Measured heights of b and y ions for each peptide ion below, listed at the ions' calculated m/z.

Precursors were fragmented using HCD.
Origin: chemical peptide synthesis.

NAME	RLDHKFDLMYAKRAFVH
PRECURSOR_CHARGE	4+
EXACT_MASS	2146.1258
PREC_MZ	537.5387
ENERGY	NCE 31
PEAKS
156.077 / 100 y1
255.145 / 7 y2
261.643 / 5 b4^2
325.690 / 89 b5^2
385.219 / 82 b3
399.224 / 32 b6^2
456.738 / 16 b7^2
496.277 / 7 y8^2
499.927 / 2 y12^3
513.280 / 9 b8^2
522.278 / 36 b4
542.626 / 16 y13^3
561.797 / 11 y9^2
578.800 / 7 b9^2
582.647 / 5 b14^3
588.312 / 50 y14^3
618.340 / 18 y10^2
629.352 / 5 y5
631.670 / 7 b15^3
650.373 / 5 b5
664.693 / 14 b16^3
675.853 / 23 y11^2
749.387 / 45 y12^2
757.447 / 2 y6
813.435 / 7 y13^2
828.484 / 5 y7
991.547 / 5 y8

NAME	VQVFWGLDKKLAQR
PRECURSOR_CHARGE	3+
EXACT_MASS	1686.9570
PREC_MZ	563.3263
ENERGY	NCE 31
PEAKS
175.119 / 9 y1
228.134 / 48 b2
327.203 / 9 b3
372.248 / 7 y6^2
374.215 / 3 y3
487.299 / 6 y4
514.814 / 14 y9^2
607.854 / 28 y10^2
615.394 / 5 y5
681.388 / 54 y11^2
730.922 / 100 y12^2
743.489 / 5 y6
794.952 / 16 y13^2
858.516 / 4 y7
1028.621 / 5 y9

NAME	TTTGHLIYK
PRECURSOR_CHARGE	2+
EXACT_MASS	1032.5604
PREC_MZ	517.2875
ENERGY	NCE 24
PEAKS
147.113 / 18 y1
203.103 / 42 b2
310.176 / 25 y2
337.205 / 2 y5^2
365.716 / 2 y6^2
416.240 / 48 y7^2
423.260 / 7 y3
466.764 / 34 y8^2
498.231 / 6 b5
536.344 / 7 y4
611.315 / 10 b6
673.403 / 10 y5
724.399 / 21 b7
730.425 / 29 y6
831.472 / 100 y7
887.462 / 16 b8
932.520 / 6 y8

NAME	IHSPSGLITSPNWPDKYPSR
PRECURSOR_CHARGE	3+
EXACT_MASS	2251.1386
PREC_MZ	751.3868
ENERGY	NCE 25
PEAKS
175.119 / 3 y1
251.150 / 55 b2
325.685 / 3 y5^2
338.182 / 34 b3
359.204 / 5 y3
431.725 / 6 y7^2
522.267 / 5 y4
524.764 / 3 y8^2
630.312 / 11 y10^2
650.362 / 5 y5
673.828 / 5 y11^2
692.373 / 3 b7
724.352 / 6 y12^2
765.389 / 2 y6
780.894 / 6 y13^2
862.442 / 18 y7
865.947 / 3 y15^2
909.463 / 5 y16^2
947.478 / 2 b17^2
957.989 / 77 y17^2
1001.505 / 100 y18^2
1048.521 / 3 y8
1204.632 / 3 b12
1259.617 / 11 y10
1346.649 / 5 y11
1447.696 / 6 y12
1560.781 / 2 y13

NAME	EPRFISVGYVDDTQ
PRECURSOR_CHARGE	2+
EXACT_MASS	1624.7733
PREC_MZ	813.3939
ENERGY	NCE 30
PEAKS
147.076 / 100 y1
248.124 / 77 y2
363.151 / 11 y3
383.204 / 5 b3
443.743 / 5 b8^2
478.178 / 11 y4
525.274 / 8 b9^2
530.272 / 6 b4
574.809 / 1 b10^2
577.246 / 13 y5
643.356 / 22 b5
730.388 / 15 b6
740.359 / 5 b13^2
797.331 / 6 y7
829.457 / 33 b7
886.478 / 28 b8
896.400 / 2 y8
983.432 / 2 y9
1049.542 / 50 b9
1148.610 / 38 b10
1263.637 / 26 b11
1378.664 / 35 b12
1479.711 / 13 b13

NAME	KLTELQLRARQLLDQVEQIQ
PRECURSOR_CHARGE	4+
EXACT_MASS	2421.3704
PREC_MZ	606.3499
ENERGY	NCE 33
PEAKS
147.076 / 100 y1
242.186 / 4 b2
260.160 / 19 y2
560.337 / 9 b14^3
603.023 / 31 b15^3
636.046 / 20 b16^3
679.060 / 42 b17^3
721.746 / 24 b18^3
759.441 / 1 b19^3
782.488 / 3 b13^2
840.002 / 19 b14^2
904.031 / 18 b15^2
953.565 / 11 b16^2
1018.087 / 34 b17^2
1082.116 / 24 b18^2

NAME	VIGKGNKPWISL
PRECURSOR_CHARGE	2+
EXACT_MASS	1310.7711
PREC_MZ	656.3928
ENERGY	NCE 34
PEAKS
132.102 / 28 y1
213.160 / 75 b2
219.134 / 100 y2
270.181 / 12 b3
332.218 / 11 y3
397.748 / 1 b8^2
398.276 / 5 b4
455.298 / 9 b5
490.787 / 8 b9^2
518.297 / 4 y4
521.806 / 11 y9^2
547.329 / 9 b10^2
550.317 / 36 y10^2
569.341 / 16 b6
590.846 / 7 b11^2
606.859 / 21 y11^2
615.350 / 51 y5
697.436 / 20 b7
743.445 / 14 y6
794.488 / 5 b8
857.488 / 4 y7
914.509 / 38 y8
980.568 / 14 b9
1042.604 / 8 y9
1093.652 / 9 b10
1099.626 / 72 y10
1212.710 / 3 y11

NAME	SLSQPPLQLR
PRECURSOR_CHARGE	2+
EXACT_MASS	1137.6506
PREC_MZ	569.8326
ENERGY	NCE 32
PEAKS
175.119 / 3 y1
201.123 / 35 b2
288.155 / 5 b3
288.203 / 2 y2
313.703 / 6 y5^2
362.229 / 52 y6^2
416.214 / 1 b4
416.262 / 3 y3
529.346 / 2 y4
626.398 / 17 y5
723.451 / 100 y6
851.510 / 4 y7
938.542 / 14 y8

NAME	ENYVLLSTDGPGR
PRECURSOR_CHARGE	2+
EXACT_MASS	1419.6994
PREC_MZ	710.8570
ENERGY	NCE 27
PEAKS
175.119 / 1 y1
244.093 / 32 b2
329.193 / 5 y3
386.215 / 36 y4
407.156 / 49 b3
458.248 / 1 y9^2
501.242 / 12 y5
506.225 / 22 b4
602.289 / 32 y6
619.309 / 15 b5
689.321 / 97 y7
732.393 / 6 b6
802.405 / 84 y8
819.425 / 1 b7
915.489 / 100 y9
1014.558 / 31 y10
1177.621 / 11 y11

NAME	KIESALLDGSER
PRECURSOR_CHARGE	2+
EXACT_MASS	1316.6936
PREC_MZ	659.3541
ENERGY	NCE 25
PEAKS
175.119 / 22 y1
242.186 / 26 b2
371.229 / 20 b3
448.215 / 56 y4
458.261 / 6 b4
529.298 / 15 b5
563.242 / 34 y5
642.382 / 17 b6
676.326 / 39 y6
755.466 / 13 b7
789.410 / 40 y7
860.447 / 18 y8
870.493 / 27 b8
947.479 / 46 y9
1076.522 / 100 y10
1143.589 / 7 b11
1189.606 / 44 y11

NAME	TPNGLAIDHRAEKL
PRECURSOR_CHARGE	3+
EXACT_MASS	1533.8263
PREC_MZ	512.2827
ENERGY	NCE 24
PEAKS
132.102 / 7 y1
199.108 / 15 b2
260.197 / 2 y2
313.151 / 1 b3
370.172 / 3 b4
377.222 / 100 y6^2
434.735 / 3 y7^2
483.256 / 5 b5
491.277 / 6 y8^2
526.796 / 14 y9^2
554.293 / 4 b6
583.338 / 7 y10^2
611.849 / 21 y11^2
638.326 / 4 b12^2
667.377 / 2 b7
668.870 / 48 y12^2
702.373 / 9 b13^2
717.397 / 13 y13^2
753.437 / 2 y6
782.404 / 26 b8
868.464 / 2 y7

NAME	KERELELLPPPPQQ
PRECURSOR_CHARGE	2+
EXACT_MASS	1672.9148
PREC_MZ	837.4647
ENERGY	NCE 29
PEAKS
147.076 / 5 y1
372.188 / 13 y3
414.246 / 1 b3
469.241 / 67 y4
506.295 / 2 b8^2
554.822 / 13 b9^2
566.293 / 42 y5
603.348 / 24 b10^2
651.874 / 19 b11^2
656.373 / 1 b5
663.346 / 100 y6
700.401 / 3 b12^2
764.430 / 7 b13^2
776.430 / 2 y7
785.415 / 8 b6
898.499 / 12 b7
1011.583 / 95 b8
1108.636 / 22 b9
1205.689 / 14 b10
1302.742 / 3 b11

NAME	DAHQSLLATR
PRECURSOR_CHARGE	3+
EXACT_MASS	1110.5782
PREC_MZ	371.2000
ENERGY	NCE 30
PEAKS
175.119 / 38 y1
230.648 / 3 y4^2
270.114 / 1 b5^2
276.167 / 22 y2
324.130 / 24 b3
347.204 / 100 y3
452.189 / 24 b4
460.288 / 77 y4
539.221 / 40 b5
652.305 / 7 b6

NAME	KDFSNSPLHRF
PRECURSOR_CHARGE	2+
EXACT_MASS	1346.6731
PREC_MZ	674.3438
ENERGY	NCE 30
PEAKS
166.086 / 9 y1
244.129 / 34 b2
322.187 / 35 y2
335.195 / 2 y5^2
378.711 / 2 y6^2
391.198 / 22 b3
435.733 / 3 y7^2
459.246 / 30 y3
478.230 / 10 b4
479.249 / 11 y8^2
552.783 / 37 y9^2
572.330 / 8 y4
591.804 / 31 b10^2
610.296 / 30 y10^2
669.383 / 100 y5
679.305 / 13 b6
756.415 / 53 y6
870.458 / 44 y7
889.441 / 8 b8
957.490 / 68 y8
1026.500 / 10 b9
1104.558 / 60 y9
1219.585 / 58 y10